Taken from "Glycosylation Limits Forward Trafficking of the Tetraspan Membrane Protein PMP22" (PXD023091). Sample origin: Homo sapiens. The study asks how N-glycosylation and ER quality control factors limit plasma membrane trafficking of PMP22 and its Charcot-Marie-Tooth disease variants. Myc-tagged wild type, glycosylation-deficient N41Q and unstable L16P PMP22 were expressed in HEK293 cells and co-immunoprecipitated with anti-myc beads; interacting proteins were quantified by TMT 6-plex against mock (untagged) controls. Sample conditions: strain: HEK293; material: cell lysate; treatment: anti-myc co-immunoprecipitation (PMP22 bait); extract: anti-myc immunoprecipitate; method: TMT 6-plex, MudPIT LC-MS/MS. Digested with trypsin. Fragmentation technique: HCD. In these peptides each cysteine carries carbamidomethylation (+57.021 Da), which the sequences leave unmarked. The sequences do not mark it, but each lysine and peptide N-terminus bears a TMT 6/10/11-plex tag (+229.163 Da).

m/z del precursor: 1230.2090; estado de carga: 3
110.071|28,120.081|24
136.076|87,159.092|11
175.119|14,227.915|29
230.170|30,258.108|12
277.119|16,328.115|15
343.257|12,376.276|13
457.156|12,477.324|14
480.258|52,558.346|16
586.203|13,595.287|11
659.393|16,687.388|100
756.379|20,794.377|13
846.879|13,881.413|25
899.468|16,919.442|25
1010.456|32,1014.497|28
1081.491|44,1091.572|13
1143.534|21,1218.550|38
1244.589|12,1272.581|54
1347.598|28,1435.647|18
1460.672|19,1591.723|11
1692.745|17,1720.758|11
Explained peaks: 175.119 y1 +R; 480.258 y4 +FAS; 595.287 y5 +D; 794.377 y7 +AQ; 881.413 y8 +S; 1010.456 y9 +E; 1081.491 y10 +A; 1218.550 y11 +H; 1347.598 y12 +E; 1460.672 y13 +L; 1591.723 y14 +M; 1720.758 y15 +E; 343.257 b1 +L; 558.346 b4 +SGA; 687.388 b5 +E; 899.468 b7 +PD; 1014.497 b8 +D; 1143.534 b9 +E; 1272.581 b10 +E; 1435.647 b11 +Y; 1692.745 b13 +QE; 659.393 a5; 1244.589 a10; 258.108 int QE; 277.119 int EF; 328.115 int PDD; 457.156 int EPDD; 586.203 int PDDEE; 110.071 imm H; 120.081 imm F; 136.076 imm Y; 230.170 whole tag
Candidate: LSGAEPDDEEYQEFEEMLEHAESAQDFASR
Assignment confidence: confident
Modified residues: only the fixed ones | Monoisotopic mass: 3687.5998 Da | Cleavages seen: 21 of 29 | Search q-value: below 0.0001 | Observed mass: 3687.605 Da